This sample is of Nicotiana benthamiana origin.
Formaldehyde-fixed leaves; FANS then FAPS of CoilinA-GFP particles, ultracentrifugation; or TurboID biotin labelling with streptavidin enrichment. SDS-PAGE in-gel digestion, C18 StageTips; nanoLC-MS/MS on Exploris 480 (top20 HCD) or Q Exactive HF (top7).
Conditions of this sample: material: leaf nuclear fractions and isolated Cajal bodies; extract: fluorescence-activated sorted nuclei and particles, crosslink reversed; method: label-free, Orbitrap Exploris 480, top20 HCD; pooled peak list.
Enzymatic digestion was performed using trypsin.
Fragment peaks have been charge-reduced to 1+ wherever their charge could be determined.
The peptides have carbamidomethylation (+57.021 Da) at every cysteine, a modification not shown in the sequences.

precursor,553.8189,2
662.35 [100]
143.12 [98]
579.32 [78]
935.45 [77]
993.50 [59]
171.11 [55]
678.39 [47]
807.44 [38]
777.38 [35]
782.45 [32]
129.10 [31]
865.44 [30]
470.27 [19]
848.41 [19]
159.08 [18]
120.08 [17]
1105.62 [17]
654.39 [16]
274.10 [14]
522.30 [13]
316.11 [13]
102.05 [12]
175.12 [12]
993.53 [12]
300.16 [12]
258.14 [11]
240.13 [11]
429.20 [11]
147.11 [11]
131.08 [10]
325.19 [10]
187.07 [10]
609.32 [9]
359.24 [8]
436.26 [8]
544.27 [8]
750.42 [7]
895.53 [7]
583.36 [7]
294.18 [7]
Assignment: NPIQAIPTPR
How sure: fairly confident
Formula: C49H83N15O14
Monoisotopic mass: 1105.6244 Da
Mass error: -1.0 ppm
Intensity explained: 10%
Cleavages seen: 6 of 9
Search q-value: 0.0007
Neutral mass: 1105.623 Da
Peak annotations: 782.45 [y7+], 470.27 [y4+], 654.39 [y6+], 175.12 [y1+], 325.19 [b3+], 895.53 [y8+], 583.36 [y5+]